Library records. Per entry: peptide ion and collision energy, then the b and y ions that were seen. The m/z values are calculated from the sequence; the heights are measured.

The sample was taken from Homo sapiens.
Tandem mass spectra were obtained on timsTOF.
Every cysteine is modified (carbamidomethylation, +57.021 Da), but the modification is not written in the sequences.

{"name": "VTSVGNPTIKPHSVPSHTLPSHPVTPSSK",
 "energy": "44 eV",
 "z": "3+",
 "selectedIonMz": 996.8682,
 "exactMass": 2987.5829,
 "peaks": [[1286.188, 98, "b25^2"], [1216.158, 62, "y23^2"], [997.568, 12, "b10"], [996.518, 52, "y19^2"], [852.457, 56, "y8"], [786.412, 83, "y15^2"], [715.398, 60, "y7"], [618.346, 63, "y6"], [418.230, 100, "y4"]]}

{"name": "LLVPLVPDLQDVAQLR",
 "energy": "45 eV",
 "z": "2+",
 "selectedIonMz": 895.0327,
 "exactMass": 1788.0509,
 "peaks": [[1463.822, 25, "y13"], [1366.769, 4, "y12"], [1253.685, 21, "y11"], [1154.616, 100, "y10"], [942.537, 15, "y8"], [829.453, 46, "y7"], [701.394, 19, "y6"], [635.449, 75, "b6"], [586.367, 43, "y5"], [536.381, 73, "b5"], [487.299, 14, "y4"], [423.297, 38, "b4"], [416.262, 35, "y3"], [326.244, 81, "b3"], [288.203, 33, "y2"], [227.175, 45, "b2"]]}

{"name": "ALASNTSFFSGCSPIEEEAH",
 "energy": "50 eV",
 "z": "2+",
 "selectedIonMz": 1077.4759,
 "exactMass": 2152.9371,
 "peaks": [[1596.663, 17, "y14"], [1509.631, 41, "y13"], [1362.563, 35, "y12"], [1243.541, 40, "b12"], [1215.495, 50, "y11"], [1128.463, 27, "y10"], [1083.510, 31, "b11"], [1071.441, 46, "y9"], [1026.489, 100, "b10"], [939.457, 63, "b9"], [911.411, 41, "y8"], [824.378, 31, "y7"], [792.389, 28, "b8"], [645.320, 46, "b7"], [614.242, 68, "y5"], [558.288, 32, "b6"], [485.199, 19, "y4"], [457.241, 77, "b5"], [356.156, 22, "y3"], [256.166, 39, "b3"]]}

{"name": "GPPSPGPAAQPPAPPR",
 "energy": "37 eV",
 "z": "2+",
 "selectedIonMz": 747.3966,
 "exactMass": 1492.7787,
 "peaks": [[1155.627, 49, "y12"], [1001.553, 44, "y10"], [634.367, 46, "y6"], [537.314, 100, "y5"], [493.241, 32, "b6"], [369.224, 29, "y3"], [339.166, 49, "b4"]]}